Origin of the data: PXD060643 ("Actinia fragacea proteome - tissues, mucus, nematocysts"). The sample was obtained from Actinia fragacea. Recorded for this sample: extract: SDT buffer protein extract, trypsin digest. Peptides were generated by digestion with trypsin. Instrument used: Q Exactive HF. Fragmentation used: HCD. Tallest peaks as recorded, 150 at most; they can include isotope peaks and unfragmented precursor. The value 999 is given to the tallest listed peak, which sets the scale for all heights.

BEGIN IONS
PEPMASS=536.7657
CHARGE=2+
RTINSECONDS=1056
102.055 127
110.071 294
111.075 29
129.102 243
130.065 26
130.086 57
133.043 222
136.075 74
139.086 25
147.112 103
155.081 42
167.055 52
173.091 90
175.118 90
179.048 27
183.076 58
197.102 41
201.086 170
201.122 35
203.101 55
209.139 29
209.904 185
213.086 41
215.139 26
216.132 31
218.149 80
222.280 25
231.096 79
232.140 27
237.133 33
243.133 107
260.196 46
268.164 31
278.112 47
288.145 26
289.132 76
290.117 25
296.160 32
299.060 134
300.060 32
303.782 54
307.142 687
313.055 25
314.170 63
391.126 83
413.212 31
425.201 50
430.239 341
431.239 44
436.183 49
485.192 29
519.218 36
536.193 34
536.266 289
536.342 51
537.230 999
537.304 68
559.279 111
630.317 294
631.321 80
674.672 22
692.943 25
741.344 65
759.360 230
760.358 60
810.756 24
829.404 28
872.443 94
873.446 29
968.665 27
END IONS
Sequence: EALEAEPTGR, very high
Formula: C44H73N13O18
Monoisotopic mass: 1071.5197 Da
Error: -2.6 ppm
Intensity explained: 30%
Cleavages seen: 7 of 9
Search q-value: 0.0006
Measured neutral mass: 1071.517 Da
Termini: one end was not made by the enzyme
Order taken from the database: E1-A2, P7-T8
Ions assigned: 175.12 -> y1, 232.14 -> y2, 430.24 -> y4, 559.28 -> y5, 630.32 -> y6, 759.36 -> y7, 872.44 -> y8, 201.09 -> b2, 314.17 -> b3, 413.21 -> y4-NH3, 741.34 -> y7-H2O, 183.08 -> b2-H2O, 296.16 -> b3-H2O, 425.20 -> b4-H2O, 102.06 -> a1, 173.09 -> a2, 431.24 -> y4 iso1, 631.32 -> y6 iso1, 760.36 -> y7 iso1, 873.45 -> y8 iso1